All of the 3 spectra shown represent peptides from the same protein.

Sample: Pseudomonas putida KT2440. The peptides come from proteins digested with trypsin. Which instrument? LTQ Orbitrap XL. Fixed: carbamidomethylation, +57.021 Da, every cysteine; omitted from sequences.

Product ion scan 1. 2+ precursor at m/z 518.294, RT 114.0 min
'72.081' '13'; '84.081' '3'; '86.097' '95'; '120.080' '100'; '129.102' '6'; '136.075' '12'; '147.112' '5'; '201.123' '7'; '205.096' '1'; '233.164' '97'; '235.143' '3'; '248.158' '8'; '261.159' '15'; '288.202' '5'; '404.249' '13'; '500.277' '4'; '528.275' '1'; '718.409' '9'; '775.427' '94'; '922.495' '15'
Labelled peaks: 147.112 y1 +K, 248.158 y2 +T, 404.249 y4 +GV, 718.409 y8, 775.427 y9 +G, 922.495 y10 +F, 261.159 b2 +LF, 129.102 y1-H2O, 233.164 a2, 201.123 int. SL, 205.096 int. FG, 72.081 immonium V, 84.081 immonium K-NH3, 86.097 immonium L/I, 120.080 immonium F
What it could be: {"LFGGGSLGVTK": "99%"}

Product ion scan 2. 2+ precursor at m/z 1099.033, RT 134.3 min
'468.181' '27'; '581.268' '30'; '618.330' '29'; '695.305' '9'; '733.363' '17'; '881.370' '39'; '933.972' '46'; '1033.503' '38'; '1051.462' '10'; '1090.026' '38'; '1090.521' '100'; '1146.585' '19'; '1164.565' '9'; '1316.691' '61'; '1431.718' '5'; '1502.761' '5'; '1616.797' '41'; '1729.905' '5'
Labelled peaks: 618.330 y5, 733.363 y6 +D, 1033.503 y9 +GKD, 1146.585 y10 +I, 1316.691 y12 +GI, 1431.718 y13 +D, 1502.761 y14 +A, 1616.797 y15 +N, 1729.905 y16 +L, 933.972 y17++ +H, 468.181 b4, 581.268 b5 +L, 695.305 b6 +N, 881.370 b8 +AD, 1051.462 b10 +GI, 1164.565 b11 +I, 1090.026 precursor-H2O++, 1090.521 precursor-NH3++
What it could be: {"NTDHLNADGIIGKDDTWGVR": "99%"}

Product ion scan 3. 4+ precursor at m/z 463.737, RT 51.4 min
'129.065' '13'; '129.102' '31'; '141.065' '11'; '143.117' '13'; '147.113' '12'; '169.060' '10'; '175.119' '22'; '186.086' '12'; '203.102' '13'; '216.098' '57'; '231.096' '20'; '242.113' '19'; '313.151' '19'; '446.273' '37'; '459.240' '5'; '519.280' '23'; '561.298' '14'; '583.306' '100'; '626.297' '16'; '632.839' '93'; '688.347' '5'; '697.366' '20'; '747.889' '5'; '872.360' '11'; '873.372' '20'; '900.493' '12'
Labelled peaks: 175.119 y1 +R, 446.273 y4 +GTL, 561.298 y5 +D, 900.493 y9, 519.280 y10++ +H, 583.306 y12++ +GA, 632.839 y13++ +V, 697.366 y14++ +E, 747.889 y15++ +T, 216.098 b2 +TN, 688.347 y14-H2O++, 459.240 precursor-H2O++++, 129.065 int. GA, 186.086 int. NA, 203.102 int. TE-CO, 231.096 int. TE
What it could be: {"TNAATEVGAHGGPKDGTLR": "99%"}

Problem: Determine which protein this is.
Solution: Outer membrane protein H1 (oprH, Q88NM2).

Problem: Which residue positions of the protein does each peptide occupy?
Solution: NTDHLNADGIIGKDDTWGVR (49-68), LFGGGSLGVTK (115-125), TNAATEVGAHGGPKDGTLR (168-186).

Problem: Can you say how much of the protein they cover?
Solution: 25% of the protein: 50 of 201 residues.